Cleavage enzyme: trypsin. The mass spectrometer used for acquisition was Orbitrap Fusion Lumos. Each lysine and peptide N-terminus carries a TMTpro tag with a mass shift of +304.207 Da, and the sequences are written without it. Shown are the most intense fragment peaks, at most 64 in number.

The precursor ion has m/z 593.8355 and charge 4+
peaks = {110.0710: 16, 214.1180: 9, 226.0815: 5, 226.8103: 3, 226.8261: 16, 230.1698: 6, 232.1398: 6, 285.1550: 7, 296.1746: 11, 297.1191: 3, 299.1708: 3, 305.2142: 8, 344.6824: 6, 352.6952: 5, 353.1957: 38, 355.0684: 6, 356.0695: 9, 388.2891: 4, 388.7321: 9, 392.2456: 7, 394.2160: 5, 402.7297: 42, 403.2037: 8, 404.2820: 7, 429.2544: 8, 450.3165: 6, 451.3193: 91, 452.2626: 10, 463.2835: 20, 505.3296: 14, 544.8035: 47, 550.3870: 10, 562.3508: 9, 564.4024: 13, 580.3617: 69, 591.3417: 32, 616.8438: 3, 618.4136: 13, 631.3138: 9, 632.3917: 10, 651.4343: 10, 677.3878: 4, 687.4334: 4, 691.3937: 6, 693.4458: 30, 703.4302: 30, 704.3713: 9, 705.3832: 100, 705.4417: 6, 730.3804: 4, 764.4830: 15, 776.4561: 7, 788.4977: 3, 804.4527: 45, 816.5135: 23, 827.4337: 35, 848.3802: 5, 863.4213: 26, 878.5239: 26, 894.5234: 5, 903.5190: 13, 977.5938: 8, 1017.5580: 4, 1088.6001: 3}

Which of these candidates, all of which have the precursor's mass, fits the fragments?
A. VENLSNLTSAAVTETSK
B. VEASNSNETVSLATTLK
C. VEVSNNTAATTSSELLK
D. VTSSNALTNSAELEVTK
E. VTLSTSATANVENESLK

E, which is VTLSTSATANVENESLK.

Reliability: 0.99
Fragment assignments:
305.2142: tag ion
404.2820: b1
451.3193: y1
505.3296: b2
564.4024: y2
618.4136: b3
651.4343: y3
687.4334: b4-H2O
705.4417: b4
894.5234: y5
Looks chimeric with: SAQNVVNALEK (3+), giving b2 463.2835, y2 580.3617, b3 591.3417, y3 693.4458, b4 705.3832, y4 764.4830, b5 804.4527, y5 878.5239, b6 903.5190, y6 977.5938, b7 1017.5580, b8 1088.6001